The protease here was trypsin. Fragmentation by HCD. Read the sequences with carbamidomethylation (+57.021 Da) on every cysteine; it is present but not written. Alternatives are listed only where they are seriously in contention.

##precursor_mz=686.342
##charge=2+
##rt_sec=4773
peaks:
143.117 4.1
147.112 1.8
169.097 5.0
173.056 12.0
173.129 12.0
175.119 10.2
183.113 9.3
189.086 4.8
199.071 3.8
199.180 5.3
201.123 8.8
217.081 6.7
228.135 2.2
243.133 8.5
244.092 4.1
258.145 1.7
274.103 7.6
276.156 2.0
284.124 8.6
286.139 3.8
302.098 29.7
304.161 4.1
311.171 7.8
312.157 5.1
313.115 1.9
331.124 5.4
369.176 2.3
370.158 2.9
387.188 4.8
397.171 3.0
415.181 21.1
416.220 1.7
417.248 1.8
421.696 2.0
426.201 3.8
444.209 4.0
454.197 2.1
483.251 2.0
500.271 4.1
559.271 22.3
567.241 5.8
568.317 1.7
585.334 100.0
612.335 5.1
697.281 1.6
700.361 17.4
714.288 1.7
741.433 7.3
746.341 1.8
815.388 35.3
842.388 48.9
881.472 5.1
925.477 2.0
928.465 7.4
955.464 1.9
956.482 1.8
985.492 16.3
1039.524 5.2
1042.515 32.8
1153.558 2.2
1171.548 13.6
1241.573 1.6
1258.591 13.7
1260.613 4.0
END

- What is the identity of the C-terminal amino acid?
  R (arginine).

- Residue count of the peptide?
  The peptide has 13 residues.

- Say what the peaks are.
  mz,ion
175.119,y(1)
304.161,y(2)
417.248,y(3)
585.334,y(5)
700.361,y(6)
815.388,y(7)
928.465,y(8)
985.492,y(9)
1042.515,y(10)
1171.548,y(11)
1258.591,y(12)
201.123,b(2)
387.188,b(4)
444.209,b(5)
1241.573,y(12)-NH3
183.113,b(2)-H2O
312.157,b(3)-H2O
369.176,b(4)-H2O
426.201,b(5)-H2O
173.129,a(2)
169.097,int PA
189.086,int SE-CO
199.071,int SE-H2O
217.081,int SE
228.135,int GGI
243.133,int LE
244.092,int EGG
274.103,int SEG
284.124,int DPA
286.139,int GID
331.124,int SEGG

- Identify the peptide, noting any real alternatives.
  ISEGGIDDPALER
Certainty: high
Not ruled out: none

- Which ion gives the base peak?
  The peak at m/z 585.334 belongs to y(5), i.e. the last 5 residues (PALER), charge 1+.